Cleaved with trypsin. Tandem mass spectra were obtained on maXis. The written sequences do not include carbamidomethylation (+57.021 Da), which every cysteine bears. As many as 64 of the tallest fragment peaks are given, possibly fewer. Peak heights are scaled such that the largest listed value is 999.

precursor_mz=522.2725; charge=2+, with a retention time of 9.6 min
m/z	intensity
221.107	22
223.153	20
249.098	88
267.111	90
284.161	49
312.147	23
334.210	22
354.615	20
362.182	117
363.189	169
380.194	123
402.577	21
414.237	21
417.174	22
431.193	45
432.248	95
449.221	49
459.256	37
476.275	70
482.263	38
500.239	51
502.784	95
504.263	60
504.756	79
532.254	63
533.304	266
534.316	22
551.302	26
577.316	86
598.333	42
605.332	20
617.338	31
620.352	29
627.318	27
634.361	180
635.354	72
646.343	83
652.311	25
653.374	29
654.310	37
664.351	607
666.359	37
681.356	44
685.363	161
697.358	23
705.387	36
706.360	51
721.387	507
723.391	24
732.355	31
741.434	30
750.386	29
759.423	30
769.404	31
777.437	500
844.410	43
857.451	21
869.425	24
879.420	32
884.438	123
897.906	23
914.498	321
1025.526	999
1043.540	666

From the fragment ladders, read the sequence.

Precursor at m/z 522.2725 and 2+, hence neutral mass 1042.530 Da.

y ions: C-terminus first, starting mass water plus a proton (19.018):
y? 363.189: +344.171 = a stretch of undetermined residues
y? 476.275: +113.086 = L/I
y? 577.316: +101.041 = T
y? 664.351: +87.035 = S
y? 777.437: +113.086 = L/I
y? 914.498: +137.061 = H
MH+ - last y ion: 129.04 = E

Stepping through the b ions from the N-terminus, beginning from a proton (1.007):
b2 267.111: +266.104 = a mass that would fit E + H
b3 380.194: +113.083 = L/I
b? 681.356: +301.162 = a stretch of undetermined residues
From the last b ion to the whole peptide (MH+, less water): 344.17 = a stretch of undetermined residues

Result: EHLSTL<344.171>, incomplete where a mass is shown. L is written for L/I.

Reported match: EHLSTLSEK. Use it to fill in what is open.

Gap 344.171 -> SEK (344.170)
The whole peptide comes to 1042.529 Da, against 1042.530 measured.

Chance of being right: 0.99
What each peak is: y(3) = 363.189, y(4) = 476.275, y(5) = 577.316, y(6) = 664.351, y(7) = 777.437, y(8) = 914.498, b(2) = 267.111, b(3) = 380.194, b(6) = 681.356, b(8)^2+ = 449.221, y(6)-H2O = 646.343, y(7)-H2O = 759.423, b(2)-H2O = 249.098, b(3)-H2O = 362.182, b(7)-H2O = 750.386, b(8)-H2O = 879.420, p = 1043.540